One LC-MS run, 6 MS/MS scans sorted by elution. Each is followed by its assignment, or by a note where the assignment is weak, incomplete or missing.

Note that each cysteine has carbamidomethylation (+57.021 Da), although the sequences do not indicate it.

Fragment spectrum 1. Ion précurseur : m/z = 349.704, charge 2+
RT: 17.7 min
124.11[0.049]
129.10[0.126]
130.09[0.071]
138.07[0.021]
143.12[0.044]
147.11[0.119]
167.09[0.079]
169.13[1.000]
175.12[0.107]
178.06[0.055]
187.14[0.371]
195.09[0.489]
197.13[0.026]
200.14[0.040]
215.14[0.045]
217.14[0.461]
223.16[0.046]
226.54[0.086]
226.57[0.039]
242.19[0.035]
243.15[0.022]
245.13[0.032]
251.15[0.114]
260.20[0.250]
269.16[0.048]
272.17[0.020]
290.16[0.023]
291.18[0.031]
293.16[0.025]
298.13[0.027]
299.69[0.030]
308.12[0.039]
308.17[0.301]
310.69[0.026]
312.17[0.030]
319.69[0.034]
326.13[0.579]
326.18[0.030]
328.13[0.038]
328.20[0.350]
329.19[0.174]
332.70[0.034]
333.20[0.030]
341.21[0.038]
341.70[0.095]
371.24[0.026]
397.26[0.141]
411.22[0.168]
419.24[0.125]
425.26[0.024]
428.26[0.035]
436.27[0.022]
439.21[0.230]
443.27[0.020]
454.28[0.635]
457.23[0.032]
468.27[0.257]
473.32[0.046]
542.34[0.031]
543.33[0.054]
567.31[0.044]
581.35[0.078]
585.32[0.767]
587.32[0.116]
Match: no reliable match

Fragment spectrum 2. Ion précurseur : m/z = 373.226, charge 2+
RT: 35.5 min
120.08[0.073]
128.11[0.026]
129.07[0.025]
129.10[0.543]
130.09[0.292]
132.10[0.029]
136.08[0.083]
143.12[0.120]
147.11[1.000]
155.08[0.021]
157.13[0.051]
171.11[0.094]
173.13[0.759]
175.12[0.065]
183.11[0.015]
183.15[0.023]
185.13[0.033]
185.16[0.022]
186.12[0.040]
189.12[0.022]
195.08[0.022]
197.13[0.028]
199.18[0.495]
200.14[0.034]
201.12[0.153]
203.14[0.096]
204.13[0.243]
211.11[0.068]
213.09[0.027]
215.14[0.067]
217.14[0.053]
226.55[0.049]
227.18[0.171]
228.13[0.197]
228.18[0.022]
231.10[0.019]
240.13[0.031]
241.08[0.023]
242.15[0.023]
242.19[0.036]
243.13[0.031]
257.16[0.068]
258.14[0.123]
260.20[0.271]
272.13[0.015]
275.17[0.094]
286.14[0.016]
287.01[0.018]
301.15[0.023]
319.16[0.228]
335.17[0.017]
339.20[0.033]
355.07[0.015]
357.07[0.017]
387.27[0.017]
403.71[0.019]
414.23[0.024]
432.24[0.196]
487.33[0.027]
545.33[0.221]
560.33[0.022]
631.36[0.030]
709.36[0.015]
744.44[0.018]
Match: SLIIDGK
ID confidence: 0.40
Alternative assignments: SIILDGK (0.40); other (0.20)
The I/L forms fit the peaks equally well.
Marked peaks (first sequence):
y1 147.11
a2 173.13
y1-H2O 129.10
int. LI-CO 199.18
y1-NH3 130.09
y2 204.13
y3 319.16
y5 545.33
int. LI 227.18
b2 201.12
y2-H2O 186.12
y4-H2O 414.23
y3-H2O 301.15
int. IDG 286.14
b2-H2O 183.11

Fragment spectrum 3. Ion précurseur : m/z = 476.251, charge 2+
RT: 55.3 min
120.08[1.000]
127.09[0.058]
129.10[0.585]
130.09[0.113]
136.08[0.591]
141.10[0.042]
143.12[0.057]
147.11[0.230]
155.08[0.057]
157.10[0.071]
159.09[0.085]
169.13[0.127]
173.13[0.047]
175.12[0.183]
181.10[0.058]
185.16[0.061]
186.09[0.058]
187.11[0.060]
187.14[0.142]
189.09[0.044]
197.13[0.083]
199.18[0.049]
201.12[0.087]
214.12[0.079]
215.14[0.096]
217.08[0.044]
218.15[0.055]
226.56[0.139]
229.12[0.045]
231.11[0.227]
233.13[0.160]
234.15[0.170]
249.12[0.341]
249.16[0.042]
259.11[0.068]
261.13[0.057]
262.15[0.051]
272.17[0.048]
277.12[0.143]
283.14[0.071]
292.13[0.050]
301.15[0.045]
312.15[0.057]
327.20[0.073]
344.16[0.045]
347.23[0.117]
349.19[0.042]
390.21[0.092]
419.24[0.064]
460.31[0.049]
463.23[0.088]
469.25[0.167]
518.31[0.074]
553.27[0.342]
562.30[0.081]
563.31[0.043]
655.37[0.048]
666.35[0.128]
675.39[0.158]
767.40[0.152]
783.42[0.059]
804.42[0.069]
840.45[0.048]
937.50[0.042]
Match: no peptide assigned

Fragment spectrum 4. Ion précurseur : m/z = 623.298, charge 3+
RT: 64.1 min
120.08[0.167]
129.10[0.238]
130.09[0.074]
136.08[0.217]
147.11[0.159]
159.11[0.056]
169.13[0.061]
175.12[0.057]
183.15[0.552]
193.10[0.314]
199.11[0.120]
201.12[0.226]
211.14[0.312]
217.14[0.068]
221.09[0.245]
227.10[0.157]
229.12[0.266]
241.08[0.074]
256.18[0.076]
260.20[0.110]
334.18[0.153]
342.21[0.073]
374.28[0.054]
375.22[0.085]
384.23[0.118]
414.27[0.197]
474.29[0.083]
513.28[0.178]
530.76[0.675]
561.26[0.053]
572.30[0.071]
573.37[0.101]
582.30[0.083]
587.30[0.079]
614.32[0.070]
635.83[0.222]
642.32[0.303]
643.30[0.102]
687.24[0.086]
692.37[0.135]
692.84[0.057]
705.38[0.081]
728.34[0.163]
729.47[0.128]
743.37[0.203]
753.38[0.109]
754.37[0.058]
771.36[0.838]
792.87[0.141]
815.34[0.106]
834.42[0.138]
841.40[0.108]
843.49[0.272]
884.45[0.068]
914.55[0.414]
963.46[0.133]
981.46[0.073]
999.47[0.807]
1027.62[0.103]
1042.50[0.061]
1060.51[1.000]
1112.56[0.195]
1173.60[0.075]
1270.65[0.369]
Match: not identified

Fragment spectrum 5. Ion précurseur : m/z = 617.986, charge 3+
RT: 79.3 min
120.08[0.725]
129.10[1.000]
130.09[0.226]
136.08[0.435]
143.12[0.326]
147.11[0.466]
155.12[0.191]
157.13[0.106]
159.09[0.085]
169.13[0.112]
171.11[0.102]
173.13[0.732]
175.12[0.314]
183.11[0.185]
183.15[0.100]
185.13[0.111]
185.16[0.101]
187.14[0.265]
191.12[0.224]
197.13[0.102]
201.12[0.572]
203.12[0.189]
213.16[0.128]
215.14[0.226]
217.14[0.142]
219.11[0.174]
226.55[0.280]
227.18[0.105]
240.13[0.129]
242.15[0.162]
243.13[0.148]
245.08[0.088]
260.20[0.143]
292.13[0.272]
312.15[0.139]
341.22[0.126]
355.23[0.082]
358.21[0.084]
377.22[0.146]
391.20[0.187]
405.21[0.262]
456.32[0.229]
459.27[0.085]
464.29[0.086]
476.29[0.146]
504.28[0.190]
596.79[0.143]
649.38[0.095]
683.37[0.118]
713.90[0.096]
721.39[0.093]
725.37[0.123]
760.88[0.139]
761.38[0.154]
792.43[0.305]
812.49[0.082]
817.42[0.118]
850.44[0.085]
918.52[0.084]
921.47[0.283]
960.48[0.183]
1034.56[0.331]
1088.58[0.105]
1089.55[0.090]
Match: AFLATGVPFDEEMRLR
ID confidence: 0.85
Alternative assignments: other (0.15)
Elemental formula: C83H130N22O24S
Intensity explained: 19%
Marked peaks:
F immonium 120.08
y1 175.12
a2 191.12
b5 504.28
b2 219.11
y13²⁺ M+1 761.38
a5 476.29
y9²⁺ 596.79
y13²⁺ 760.88
y12²⁺ 725.37
y14²⁺ 817.42
Apparently also in the isolation window: TVLEAAADLGFK (2+, m/z 617.84): y1 147.11, b2 201.12, y4 464.29, y7 721.39, y8 792.43, y9 921.47, y10 1034.56

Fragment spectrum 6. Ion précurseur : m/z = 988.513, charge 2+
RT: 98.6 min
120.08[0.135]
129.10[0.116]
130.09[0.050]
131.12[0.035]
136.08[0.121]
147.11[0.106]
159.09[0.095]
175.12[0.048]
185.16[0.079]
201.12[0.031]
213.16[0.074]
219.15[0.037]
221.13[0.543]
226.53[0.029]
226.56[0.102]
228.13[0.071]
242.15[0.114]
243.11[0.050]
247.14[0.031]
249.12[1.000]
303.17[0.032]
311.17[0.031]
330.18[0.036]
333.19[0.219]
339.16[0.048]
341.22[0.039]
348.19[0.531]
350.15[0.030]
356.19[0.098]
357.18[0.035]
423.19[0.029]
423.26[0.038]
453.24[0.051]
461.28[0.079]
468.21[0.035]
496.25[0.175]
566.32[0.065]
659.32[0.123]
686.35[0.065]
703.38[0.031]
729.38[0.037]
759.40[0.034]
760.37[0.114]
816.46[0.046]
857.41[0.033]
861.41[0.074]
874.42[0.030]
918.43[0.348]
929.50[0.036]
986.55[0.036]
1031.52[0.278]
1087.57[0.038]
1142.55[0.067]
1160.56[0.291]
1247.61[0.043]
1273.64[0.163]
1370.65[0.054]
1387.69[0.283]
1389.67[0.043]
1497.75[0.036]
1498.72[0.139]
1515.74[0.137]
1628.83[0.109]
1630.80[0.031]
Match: none found

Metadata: Sampled organism(s): Fervidobacterium pennivorans DSM 9078. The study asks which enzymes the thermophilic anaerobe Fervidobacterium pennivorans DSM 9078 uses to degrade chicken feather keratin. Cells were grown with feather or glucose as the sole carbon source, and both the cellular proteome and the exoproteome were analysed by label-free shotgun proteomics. Sample details: strain: DSM 9078; genome: CP003260. The peptides result from digestion with trypsin. Mass spectrometer used: Orbitrap Exploris 480.